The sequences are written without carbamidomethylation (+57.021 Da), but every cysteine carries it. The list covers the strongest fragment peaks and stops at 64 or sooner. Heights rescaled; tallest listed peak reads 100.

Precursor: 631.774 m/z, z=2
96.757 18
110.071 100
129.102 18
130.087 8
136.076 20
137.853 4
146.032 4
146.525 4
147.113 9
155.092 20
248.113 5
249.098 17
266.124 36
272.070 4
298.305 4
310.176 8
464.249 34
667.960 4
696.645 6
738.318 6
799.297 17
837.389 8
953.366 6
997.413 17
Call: HQCVCNPGYK (confidence 0.99)
Modifications: only the fixed ones; Intensity explained: 82%; Backbone bonds with an ion: 6 of 9; Measured neutral mass: 1261.533 Da
Identified fragments:
96.757 18 <?>
110.071 100 <imm H>
129.102 18 <y1-H2O>
130.087 8 <y1-NH3>
136.076 20 <imm Y>
137.853 4 <?>
146.032 4 <?>
146.525 4 <?>
147.113 9 <y1>
155.092 20 <?>
248.113 5 <b2-H2O>
249.098 17 <b2-NH3>
266.124 36 <b2>
272.070 4 <?>
298.305 4 <?>
310.176 8 <y2>
464.249 34 <y4>
667.960 4 <?>
696.645 6 <?>
738.318 6 <y6>
799.297 17 <b6>
837.389 8 <y7>
953.366 6 <b8>
997.413 17 <y8>

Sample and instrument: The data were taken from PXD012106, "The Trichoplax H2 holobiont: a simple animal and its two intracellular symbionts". Biological source: Trichoplax sp. H2. Sample details: material: whole animals. Enzyme: trypsin. Instrument: Q Exactive; fragmentation: HCD.